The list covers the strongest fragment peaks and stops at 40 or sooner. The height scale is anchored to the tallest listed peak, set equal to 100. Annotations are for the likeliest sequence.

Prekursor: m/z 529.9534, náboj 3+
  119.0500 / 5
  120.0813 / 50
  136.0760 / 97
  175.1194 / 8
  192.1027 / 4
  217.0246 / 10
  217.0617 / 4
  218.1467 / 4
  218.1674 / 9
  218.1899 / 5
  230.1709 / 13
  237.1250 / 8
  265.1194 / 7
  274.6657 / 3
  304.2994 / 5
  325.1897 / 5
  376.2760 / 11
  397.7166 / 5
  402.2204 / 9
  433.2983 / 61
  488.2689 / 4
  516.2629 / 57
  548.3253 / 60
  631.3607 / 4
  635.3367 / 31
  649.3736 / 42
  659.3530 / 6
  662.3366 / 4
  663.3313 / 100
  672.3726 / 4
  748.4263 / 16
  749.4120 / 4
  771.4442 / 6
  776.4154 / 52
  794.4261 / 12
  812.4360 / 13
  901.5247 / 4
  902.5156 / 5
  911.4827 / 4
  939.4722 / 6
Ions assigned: y1 = 376.2760 | y2 = 433.2983 | y3 = 548.3253 | y3^2+ = 274.6657 | y4 = 649.3736 | y4^2+ = 325.1897 | y5 = 812.4360 | b2 = 402.2204 | b3 = 516.2629 | b4 = 663.3313 | b5 = 776.4154 | b6 = 939.4722 | y4-H2O = 631.3607 | y5-H2O = 794.4261 | y5-H2O^2+ = 397.7166 | a3 = 488.2689 | a4 = 635.3367 | a6 = 911.4827 | YT-CO internal = 237.1250 | YT internal = 265.1194 | F immonium = 120.0813 | Y immonium = 136.0760 | cleaved tag = 230.1709
Candidate: [+229.1629]-GDNFLYTN[+0.9840]GK[+229.1629], high, 99%
PTMs: a TMT 6/10/11-plex tag on the N-terminus, deamidation on N8 and a TMT 6/10/11-plex tag on K10
Elemental formula: C66[13C]8H112N14[15N]2O22
Theoretical neutral mass: 1586.8346 Da
Precursor mass error: +2.4 ppm
Intensity explained: 86%
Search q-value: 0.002
Protein: WD repeat-containing protein 1 (Wdr1, Q5RKI0)
Organism: Rattus norvegicus
Precursor neutral mass: 1586.838 Da
Residues the ladder does not order: G1-D2

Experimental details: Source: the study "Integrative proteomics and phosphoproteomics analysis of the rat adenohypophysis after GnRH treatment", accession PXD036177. The sample material stems from Rattus norvegicus. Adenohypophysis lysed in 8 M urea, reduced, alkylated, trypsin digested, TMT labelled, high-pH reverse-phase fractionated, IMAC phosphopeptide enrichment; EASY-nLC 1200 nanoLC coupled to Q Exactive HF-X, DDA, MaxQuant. Sample details: material: adenohypophysis; multiplexed conditions: negative control and GnRH (gonadorelin) treated. Cleaved with trypsin. Note that fragmentation was by HCD.